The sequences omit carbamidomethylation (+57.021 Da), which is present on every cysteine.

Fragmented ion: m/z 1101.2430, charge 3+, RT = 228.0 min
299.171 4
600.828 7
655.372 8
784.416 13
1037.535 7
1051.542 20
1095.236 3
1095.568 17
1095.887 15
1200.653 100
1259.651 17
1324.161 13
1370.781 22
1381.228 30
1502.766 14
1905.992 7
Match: NALDKLEGFASLHGPAFYGLPANTDTITLVR (0.60); or another sequence or form (0.40)
Identified fragments: 1200.653 y11, 600.828 y11²⁺, 1905.992 y18, 1324.161 y25²⁺, 299.171 b3, 655.372 b6, 784.416 b7, 1259.651 b12, 1051.542 b20²⁺, 1095.236 p-H2O³⁺, 1095.568 p-NH3³⁺

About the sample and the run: The material is from Pseudomonas putida KT2440. Experimental condition: strain: PaW85 (KT2440 isogenic); material: whole cells; genotype: truA deletion; medium: M9 glucose + casamino acids; time: mid-log phase. Digestion: trypsin. Spectra from LTQ Orbitrap XL.